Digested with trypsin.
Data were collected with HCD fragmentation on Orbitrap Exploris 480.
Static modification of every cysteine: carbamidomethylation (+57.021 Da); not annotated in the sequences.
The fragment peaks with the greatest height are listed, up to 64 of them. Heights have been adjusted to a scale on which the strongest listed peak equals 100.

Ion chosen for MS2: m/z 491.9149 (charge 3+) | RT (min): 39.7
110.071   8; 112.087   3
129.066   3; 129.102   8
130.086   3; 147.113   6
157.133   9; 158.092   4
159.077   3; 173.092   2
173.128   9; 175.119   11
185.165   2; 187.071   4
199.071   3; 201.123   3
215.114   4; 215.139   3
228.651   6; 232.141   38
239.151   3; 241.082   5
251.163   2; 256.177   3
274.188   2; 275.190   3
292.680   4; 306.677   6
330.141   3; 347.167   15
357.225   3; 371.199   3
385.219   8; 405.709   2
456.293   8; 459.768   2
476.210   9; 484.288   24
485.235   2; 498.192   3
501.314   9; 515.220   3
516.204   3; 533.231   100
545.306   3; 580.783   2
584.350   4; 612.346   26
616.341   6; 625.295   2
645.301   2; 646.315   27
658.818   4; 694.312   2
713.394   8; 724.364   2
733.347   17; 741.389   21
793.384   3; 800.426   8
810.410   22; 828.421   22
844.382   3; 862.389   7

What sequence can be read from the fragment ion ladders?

The precursor ion (m/z 491.9149, charge 3+) has a neutral mass of 1472.723 Da.

The y ladder begins at 19.018 (water plus a proton) and is read from the C-terminus:
y1 175.119: +156.101 = R
y2 232.141: +57.022 = G
y3 347.167: +115.026 = D
y4 476.210: +129.043 = E
y5 533.231: +57.021 = G
y6 646.315: +113.084 = L/I
y7 733.347: +87.032 = S
y8 862.389: +129.042 = E
Interval from the last y ion to the full peptide (MH+): 611.34 = unidentified residues

b series, N-terminal end first, starting from the mass of a proton (1.007):
b2 256.177: +255.170 = a gap, perhaps R + V
b3 385.219: +129.042 = E
b4 484.288: +99.069 = V
b5 612.346: +128.058 = Q
b6 741.389: +129.043 = E
b7 828.421: +87.032 = S

The steps fix <255.170>EVQESLGEDGR, where a mass stands for residues that they leave open. Each L may be isoleucine.

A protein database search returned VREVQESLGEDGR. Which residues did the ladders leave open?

255.170 = VR (calculated 255.170)
Total: 1472.722 Da calculated, 1472.723 Da from the precursor.

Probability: 99%
Fragment assignments:
ion	m/z
y1 +R	175.119
y2 +G	232.141
y3 +D	347.167
y4 +E	476.210
y5 +G	533.231
y6 +L	646.315
y7 +S	733.347
y8 +E	862.389
b2 +VR	256.177
b3 +E	385.219
b4 +V	484.288
b5 +Q	612.346
b5(2+)	306.677
b6 +E	741.389
b6(2+)	371.199
b7 +S	828.421
y1-NH3	158.092
y2-NH3	215.114
y3-NH3	330.141
y5-H2O	515.220
y5-NH3	516.204
y8-H2O	844.382
b2-NH3	239.151
b6-NH3	724.364
b7-H2O	810.410
b7-H2O(2+)	405.709
a3	357.225
a4	456.293
a5	584.350
a6	713.394
a7	800.426
internal GE-CO	159.077
internal SL-CO	173.128
internal GE	187.071
internal SL	201.123
imm R-NH3	112.087